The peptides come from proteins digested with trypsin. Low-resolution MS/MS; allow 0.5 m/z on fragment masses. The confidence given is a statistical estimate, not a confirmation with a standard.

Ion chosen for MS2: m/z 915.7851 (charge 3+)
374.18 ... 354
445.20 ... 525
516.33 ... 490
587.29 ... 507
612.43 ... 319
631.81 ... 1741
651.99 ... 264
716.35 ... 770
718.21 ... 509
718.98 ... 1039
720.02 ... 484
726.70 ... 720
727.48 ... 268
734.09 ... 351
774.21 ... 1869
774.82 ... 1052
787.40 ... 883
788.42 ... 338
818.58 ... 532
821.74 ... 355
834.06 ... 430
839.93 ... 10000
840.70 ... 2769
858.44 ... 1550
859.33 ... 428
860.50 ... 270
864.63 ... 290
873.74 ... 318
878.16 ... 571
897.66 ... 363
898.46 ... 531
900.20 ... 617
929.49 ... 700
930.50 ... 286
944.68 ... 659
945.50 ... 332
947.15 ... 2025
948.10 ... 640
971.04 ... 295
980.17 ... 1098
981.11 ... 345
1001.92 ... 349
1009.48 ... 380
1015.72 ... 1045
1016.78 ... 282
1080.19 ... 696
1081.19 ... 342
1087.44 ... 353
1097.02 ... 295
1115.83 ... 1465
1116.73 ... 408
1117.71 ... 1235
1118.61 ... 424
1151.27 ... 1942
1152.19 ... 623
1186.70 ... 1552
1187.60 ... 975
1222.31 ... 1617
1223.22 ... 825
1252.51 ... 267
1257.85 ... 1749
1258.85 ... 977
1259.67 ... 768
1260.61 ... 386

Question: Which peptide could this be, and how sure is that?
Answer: RLTGLAAPDADASSSASSSAAAAEAAAAAGR
Estimated confidence: high, 99%

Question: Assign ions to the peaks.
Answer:
b26++ 1151.27
b29++ 1257.85
b28++ 1222.31
b27++ 1186.70
y10+ 858.44
b25++ 1115.83
b22++ 980.17
b23++ 1015.72
y9+ 787.40
y8+ 716.35
y11+ 929.49
b24++ 1080.19
b21++ 944.68
y5+ 445.20
y7+ 587.29
y6+ 516.33
y10+ 13C 859.33
y4+ 374.18
y13+ 1087.44
y9+ 13C 788.42
b6+ 612.43
y11+ 13C 930.50

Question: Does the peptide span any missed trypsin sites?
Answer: Cleavage did not occur after R1; the total is 1.